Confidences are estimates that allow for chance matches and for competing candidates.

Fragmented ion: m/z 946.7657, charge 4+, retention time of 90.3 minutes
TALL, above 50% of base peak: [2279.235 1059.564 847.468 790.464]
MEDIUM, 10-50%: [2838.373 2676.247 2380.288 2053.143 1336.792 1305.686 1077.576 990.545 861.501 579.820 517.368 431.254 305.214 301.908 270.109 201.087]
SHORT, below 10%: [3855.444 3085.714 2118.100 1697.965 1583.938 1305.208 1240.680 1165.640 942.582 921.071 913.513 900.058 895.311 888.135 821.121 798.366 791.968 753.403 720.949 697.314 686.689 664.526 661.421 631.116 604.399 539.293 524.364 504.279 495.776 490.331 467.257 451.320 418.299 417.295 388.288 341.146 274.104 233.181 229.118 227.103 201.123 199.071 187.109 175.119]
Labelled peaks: [(175.119, "y1"), (187.109, "internal VS"), (201.087, "internal EA"), (201.123, "internal VT"), (227.103, "internal PE"), (229.118, "internal VE"), (274.104, "internal SGE"), (305.214, "whole tag"), (341.146, "internal PEN"), (418.299, "b1"), (490.331, "internal GK[TMTpro]"), (504.279, "y4"), (517.368, "b2"), (604.399, "b3"), (661.421, "b4"), (697.314, "internal PENLQD"), (790.464, "b5"), (791.968, "y11 2+"), (847.468, "y7"), (861.501, "b6"), (913.513, "y13 2+"), (990.545, "b7"), (1059.564, "b8-H2O"), (1077.576, "b8"), (1305.686, "b10"), (1336.792, "y9"), (1697.965, "y12"), (2053.143, "y15"), (2279.235, "y17"), (2380.288, "y18")]
Top candidate: [TMTpro]-IVSGEAESVEVTPENLQDFVGK[TMTpro]PVFTVER
Confidence: secure
Other contenders: none in contention
Formula: C157[13C]14H273N37[15N]4O54 | Calculated mass: 3783.0228 Da | Precursor error: +2.9 ppm | Matched intensity: 66% | Bond coverage: 19 of 28 | Neutral mass: 3783.034 Da | Stretches of unproven order: V9-E10, P13-E14, N15-L16, F19-V20, G21-K22, P23-F25, T26-E28

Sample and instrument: Experimental condition: organism: Homo sapiens; strain: H1299; material: cells. Digested with trypsin. The experiment used Q Exactive HF-X as its mass spectrometer.